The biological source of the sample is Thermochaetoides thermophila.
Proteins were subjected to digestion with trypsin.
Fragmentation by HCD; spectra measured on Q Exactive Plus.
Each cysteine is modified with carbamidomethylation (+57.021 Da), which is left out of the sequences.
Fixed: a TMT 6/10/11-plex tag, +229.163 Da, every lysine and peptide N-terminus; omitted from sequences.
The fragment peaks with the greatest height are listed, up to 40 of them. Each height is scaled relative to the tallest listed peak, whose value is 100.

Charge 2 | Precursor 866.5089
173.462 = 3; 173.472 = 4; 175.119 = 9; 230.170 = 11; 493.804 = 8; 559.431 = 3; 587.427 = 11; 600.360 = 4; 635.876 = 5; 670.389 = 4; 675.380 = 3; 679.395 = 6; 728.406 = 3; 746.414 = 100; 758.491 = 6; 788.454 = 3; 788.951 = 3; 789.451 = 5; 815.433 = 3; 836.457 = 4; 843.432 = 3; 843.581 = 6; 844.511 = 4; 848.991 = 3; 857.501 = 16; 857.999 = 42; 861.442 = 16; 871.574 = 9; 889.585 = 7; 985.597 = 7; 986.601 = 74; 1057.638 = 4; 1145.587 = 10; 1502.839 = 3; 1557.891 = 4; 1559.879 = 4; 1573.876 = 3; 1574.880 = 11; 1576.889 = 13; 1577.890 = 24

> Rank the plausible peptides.
KGNLN[Deamidated]AAAASLSR
Confidence: 99%

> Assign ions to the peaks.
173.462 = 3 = ?; 173.472 = 4 = ?; 175.119 = 9 = y1; 230.170 = 11 = cleaved tag; 493.804 = 8 = ?; 559.431 = 3 = a1; 587.427 = 11 = b1; 600.360 = 4 = b8 2+; 635.876 = 5 = b9 2+; 670.389 = 4 = b10-H2O 2+; 675.380 = 3 = y7; 679.395 = 6 = b10 2+; 728.406 = 3 = y8-H2O; 746.414 = 100 = y8; 758.491 = 6 = b3; 788.454 = 3 = ?; 788.951 = 3 = ?; 789.451 = 5 = ?; 815.433 = 3 = ?; 836.457 = 4 = ?; 843.432 = 3 = y9-H2O; 843.581 = 6 = a4; 844.511 = 4 = ?; 848.991 = 3 = ?; 857.501 = 16 = p-H2O 2+; 857.999 = 42 = p-NH3 2+; 861.442 = 16 = y9; 871.574 = 9 = b4; 889.585 = 7 = ?; 985.597 = 7 = ?; 986.601 = 74 = b5; 1057.638 = 4 = b6; 1145.587 = 10 = y12; 1502.839 = 3 = ?; 1557.891 = 4 = b12; 1559.879 = 4 = ?; 1573.876 = 3 = ?; 1574.880 = 11 = ?; 1576.889 = 13 = ?; 1577.890 = 24 = ?

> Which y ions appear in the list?
y1, y7, y8, y9 and y12.

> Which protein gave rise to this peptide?
Putative transporter protein (CTHT_0019260, G0S312, Chaetomium thermophilum), residues 358 to 370.

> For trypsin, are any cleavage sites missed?
1, on the C-terminal side of K1.